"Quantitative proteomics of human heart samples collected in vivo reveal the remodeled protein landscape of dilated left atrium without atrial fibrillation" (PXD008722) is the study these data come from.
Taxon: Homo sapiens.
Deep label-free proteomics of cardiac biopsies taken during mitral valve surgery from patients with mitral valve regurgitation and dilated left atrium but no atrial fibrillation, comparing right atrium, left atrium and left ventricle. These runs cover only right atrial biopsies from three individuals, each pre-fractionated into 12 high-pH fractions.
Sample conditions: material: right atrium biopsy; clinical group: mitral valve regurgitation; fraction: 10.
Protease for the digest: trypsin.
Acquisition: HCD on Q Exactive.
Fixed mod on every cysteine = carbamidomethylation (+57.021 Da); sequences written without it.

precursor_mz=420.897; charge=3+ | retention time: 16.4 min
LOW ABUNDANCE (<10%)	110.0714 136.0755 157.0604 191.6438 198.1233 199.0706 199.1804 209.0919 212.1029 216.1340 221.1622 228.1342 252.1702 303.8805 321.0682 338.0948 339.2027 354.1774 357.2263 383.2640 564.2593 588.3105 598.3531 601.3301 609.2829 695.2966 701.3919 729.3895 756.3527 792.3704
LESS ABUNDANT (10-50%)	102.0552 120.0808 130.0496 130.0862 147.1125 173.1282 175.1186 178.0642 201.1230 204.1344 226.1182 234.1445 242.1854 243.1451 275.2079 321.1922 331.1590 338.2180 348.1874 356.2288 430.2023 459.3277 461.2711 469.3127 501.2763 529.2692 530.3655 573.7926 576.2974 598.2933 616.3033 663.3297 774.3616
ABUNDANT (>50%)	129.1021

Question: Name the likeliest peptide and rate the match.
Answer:
#1 NKLIESDLNSK	very strong

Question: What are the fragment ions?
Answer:
ion	m/z
immonium E	102.0552
y1-18	129.1021
y1-17	130.0862
y1	147.1125
y2-18	216.1340
b2-17	226.1182
int(LN)	228.1342
y2	234.1445
int(KL)	242.1854
b2	243.1451
y3-17	331.1590
b3-18	338.2180
b3-17	339.2027
y3	348.1874
b3	356.2288
y4	461.2711
b4	469.3127
y5	576.2974
b5	598.3531
y6	663.3297
y7-18	774.3616
y7	792.3704

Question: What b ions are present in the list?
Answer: b2, b3, b4 and b5.

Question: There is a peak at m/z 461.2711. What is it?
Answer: What appears at m/z 461.2711 is y4, namely the last 4 residues (LNSK), charge 1+.

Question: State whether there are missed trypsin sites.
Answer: Uncut after K2; total 1.